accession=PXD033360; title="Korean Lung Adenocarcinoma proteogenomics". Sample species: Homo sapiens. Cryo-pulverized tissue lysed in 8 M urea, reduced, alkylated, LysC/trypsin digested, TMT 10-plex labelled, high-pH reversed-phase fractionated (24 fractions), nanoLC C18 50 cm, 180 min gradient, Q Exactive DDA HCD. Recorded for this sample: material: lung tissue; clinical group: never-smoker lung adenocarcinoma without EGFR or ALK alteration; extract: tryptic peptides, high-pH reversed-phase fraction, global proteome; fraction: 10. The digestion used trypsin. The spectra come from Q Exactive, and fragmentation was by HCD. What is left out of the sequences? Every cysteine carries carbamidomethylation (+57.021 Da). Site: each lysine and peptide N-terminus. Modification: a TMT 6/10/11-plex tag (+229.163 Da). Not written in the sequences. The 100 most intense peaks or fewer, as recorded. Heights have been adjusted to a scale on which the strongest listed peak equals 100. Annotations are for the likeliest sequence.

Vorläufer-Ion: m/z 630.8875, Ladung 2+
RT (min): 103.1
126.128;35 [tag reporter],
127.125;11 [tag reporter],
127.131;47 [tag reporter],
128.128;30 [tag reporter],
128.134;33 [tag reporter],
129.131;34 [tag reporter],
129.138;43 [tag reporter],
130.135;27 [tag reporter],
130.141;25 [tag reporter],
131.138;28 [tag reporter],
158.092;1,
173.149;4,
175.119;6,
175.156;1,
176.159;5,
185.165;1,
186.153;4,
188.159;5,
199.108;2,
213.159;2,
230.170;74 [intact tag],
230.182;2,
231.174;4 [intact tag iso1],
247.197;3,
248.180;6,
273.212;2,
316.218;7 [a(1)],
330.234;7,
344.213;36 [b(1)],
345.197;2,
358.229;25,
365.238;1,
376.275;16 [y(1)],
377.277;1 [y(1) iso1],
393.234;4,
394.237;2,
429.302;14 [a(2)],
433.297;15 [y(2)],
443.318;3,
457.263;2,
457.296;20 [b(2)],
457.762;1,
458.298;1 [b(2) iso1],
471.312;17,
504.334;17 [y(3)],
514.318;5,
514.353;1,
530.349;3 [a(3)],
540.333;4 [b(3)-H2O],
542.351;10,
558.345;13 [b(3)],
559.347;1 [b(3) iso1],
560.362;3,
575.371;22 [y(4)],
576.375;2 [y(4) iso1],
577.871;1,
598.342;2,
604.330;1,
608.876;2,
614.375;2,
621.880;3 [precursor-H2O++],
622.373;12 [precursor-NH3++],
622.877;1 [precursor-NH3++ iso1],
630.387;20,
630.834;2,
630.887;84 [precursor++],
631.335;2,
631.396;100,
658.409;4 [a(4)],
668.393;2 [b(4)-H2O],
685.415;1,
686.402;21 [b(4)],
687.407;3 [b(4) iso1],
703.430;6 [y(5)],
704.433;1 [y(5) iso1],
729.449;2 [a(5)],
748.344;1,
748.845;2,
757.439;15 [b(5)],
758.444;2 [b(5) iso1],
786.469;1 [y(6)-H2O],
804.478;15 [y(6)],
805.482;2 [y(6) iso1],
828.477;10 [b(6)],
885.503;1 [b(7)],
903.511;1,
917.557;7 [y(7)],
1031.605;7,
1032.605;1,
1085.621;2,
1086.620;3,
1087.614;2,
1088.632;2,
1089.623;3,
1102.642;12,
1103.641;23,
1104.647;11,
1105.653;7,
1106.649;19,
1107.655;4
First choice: NLTQAAGK
Match confidence: secure
Modifications: only the fixed ones
Explained intensity: 68%
Backbone bonds with an ion: 7 of 7
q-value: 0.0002
Taxon: Homo sapiens